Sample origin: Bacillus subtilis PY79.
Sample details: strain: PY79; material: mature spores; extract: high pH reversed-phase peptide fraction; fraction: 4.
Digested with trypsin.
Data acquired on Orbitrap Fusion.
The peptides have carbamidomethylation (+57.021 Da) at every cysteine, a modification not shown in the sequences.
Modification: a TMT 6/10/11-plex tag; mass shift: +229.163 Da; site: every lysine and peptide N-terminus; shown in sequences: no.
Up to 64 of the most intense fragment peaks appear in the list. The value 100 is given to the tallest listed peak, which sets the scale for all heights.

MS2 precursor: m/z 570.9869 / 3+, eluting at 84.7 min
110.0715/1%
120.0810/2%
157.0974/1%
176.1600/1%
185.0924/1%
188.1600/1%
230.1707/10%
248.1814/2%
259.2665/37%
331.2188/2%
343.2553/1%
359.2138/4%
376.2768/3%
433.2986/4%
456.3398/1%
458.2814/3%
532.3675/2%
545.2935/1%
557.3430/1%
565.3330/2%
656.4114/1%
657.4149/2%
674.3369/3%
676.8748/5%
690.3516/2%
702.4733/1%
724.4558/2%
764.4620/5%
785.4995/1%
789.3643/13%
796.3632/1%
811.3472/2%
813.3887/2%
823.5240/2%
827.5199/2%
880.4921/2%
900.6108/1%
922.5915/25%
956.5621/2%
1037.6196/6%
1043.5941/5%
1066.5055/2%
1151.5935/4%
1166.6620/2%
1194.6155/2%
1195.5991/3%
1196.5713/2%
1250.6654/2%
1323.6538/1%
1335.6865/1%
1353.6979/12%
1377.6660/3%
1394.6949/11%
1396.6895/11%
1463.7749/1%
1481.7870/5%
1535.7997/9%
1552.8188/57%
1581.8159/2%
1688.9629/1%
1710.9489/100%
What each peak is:
mz,ion
230.17,cleaved tag
331.22,a1
359.21,b1
376.28,y1
433.30,y2
532.37,y3
545.29,b2
674.34,b3
676.87,y10(2+)
702.47,y5
811.35,b4
900.61,y7
1037.62,y8
1066.51,b7
1166.66,y9
1335.69,b10
1710.95,precursor
Peptide matches:
  EWEDVVGLVGK and a sodium ion in place of a proton (+21.982 Da), position not fixed by the fragments - weak